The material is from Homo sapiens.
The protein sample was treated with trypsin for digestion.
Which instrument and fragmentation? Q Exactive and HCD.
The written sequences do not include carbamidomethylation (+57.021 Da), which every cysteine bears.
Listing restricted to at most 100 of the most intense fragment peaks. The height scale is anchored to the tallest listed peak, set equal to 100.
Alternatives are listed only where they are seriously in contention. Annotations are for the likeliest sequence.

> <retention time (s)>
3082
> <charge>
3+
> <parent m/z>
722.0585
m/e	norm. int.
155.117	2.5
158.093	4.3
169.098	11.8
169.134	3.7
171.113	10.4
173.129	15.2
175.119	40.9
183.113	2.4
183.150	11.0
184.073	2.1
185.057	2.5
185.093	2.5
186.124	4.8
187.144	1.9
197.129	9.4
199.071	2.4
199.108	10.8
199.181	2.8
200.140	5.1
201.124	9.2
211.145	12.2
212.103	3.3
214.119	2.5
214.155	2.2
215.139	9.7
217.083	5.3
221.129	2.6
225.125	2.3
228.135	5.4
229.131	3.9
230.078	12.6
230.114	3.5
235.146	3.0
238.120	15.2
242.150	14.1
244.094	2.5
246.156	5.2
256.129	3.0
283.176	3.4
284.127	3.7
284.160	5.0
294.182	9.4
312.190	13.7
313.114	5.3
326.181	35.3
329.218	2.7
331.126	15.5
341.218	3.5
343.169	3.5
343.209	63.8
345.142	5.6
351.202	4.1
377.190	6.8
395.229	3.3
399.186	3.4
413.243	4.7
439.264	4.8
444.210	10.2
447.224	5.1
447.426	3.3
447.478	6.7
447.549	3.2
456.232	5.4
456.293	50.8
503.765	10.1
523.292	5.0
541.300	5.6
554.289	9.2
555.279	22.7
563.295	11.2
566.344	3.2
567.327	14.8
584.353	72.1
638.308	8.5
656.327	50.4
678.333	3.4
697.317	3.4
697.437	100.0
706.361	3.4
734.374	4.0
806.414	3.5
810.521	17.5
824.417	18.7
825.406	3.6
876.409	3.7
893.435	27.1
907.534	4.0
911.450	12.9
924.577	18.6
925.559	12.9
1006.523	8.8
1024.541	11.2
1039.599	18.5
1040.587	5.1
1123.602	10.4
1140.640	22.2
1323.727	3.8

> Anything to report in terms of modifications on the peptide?
Negative.

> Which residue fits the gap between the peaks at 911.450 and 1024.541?
The match is leucine or isoleucine (L/I): gap 113.091, residue mass 113.084.

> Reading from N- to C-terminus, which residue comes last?
The residue is arginine (R).

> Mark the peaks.
* 697.437 = y6
* 584.353 = y5
* 343.209 = y3
* 456.293 = y4
* 656.327 = b6
* 175.119 = y1
* 326.181 = y3-NH3
* 893.435 = b9-H2O
* 555.279 = int. PLTQD
* 1140.640 = y10
* 824.417 = b8
* 1039.599 = y9
* 810.521 = y7
* 331.126 = int. TDN
* 173.129 = int. SI-CO
* 238.120 = int. PAS-H2O
* 567.327 = y5-NH3
* 242.150 = int. LQ
* 312.190 = b3
* 911.450 = b9
* 230.078 = int. DN
* 211.145 = int. PL
* 169.098 = int. PA
* 1024.541 = b10
* 183.150 = int. PL-CO
* 199.108 = b2
* 171.113 = a2
* 444.210 = int. ITDN
* 215.139 = int. LT
* 197.129 = int. LT-H2O
* 294.182 = b3-H2O
* 201.124 = int. SI
* 1006.523 = b10-H2O
* 541.300 = b5
* 345.142 = int. TQD
* 228.135 = int. NL
* 217.083 = int. TD
* 313.114 = int. TDN-H2O
* 246.156 = y2
* 200.140 = int. NL-CO
* 523.292 = b5-H2O
* 439.264 = y4-NH3
* 413.243 = b4
* 158.093 = y1-NH3
* 907.534 = y8-NH3
* 229.131 = y2-NH3
* 1323.727 = y12-NH3
* 284.127 = int. DPA
* 230.114 = int. TQ
* 341.218 = int. NLL
* 395.229 = b4-H2O
* 212.103 = int. TQ-H2O
* 256.129 = int. PAS
* 244.094 = int. QD
* 183.113 = int. SI-H2O
* 199.071 = int. TD-H2O
* 214.155 = int. LQ-CO
* 187.144 = int. LT-CO

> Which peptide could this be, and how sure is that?
  TPLTQDPASITDNLLQLPAR | 0.98